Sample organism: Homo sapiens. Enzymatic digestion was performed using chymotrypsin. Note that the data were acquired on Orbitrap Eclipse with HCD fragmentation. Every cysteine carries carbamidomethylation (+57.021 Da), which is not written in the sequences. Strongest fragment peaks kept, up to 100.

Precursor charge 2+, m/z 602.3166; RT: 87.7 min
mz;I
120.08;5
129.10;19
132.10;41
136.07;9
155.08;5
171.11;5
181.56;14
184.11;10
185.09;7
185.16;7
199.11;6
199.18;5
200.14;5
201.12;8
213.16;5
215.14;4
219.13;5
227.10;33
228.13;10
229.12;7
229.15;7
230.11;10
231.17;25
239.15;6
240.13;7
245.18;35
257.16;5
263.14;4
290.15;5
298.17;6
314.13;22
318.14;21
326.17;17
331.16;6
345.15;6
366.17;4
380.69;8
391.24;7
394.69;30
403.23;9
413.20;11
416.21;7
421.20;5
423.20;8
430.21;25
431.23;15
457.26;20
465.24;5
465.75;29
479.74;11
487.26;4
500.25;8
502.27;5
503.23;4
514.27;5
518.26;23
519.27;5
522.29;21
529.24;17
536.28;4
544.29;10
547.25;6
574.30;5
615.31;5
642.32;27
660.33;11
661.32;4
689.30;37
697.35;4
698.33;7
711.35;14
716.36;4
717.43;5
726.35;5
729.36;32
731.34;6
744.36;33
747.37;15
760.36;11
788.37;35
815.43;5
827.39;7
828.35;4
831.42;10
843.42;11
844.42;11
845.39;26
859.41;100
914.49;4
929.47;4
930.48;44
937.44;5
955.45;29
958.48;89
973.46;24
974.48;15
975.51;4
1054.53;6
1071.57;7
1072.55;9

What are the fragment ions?
y1 at 132.10, imm. Y at 136.07, y2-H2O at 213.16, b3 at 230.11, y2 at 231.17, int. LSP at 298.17, int. SPE at 314.13, int. PGY at 318.14, int. PEV at 326.17, b5-H2O at 366.17, int. SPEV at 413.20, int. PGYL at 431.23, y4 at 457.26, int. PGYLS at 518.26, b6-H2O at 529.24, y5 at 544.29, b6 at 547.25, int. PGYLSP at 615.31, b7-H2O at 642.32, b7 at 660.33, b8-H2O at 729.36, b8 at 747.37, b9 at 844.42, b10-H2O at 955.45, b10 at 973.46, b11-H2O at 1054.53, b11 at 1072.55

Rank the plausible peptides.
AGTPGYLSPEVL
Probability correct: 99%

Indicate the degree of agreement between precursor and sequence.
Compared with the calculated m/z (602.3164), the error amounts to +0.3 ppm.

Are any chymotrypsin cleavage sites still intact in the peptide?
Yes; the enzyme missed 2, after Y6 and L7.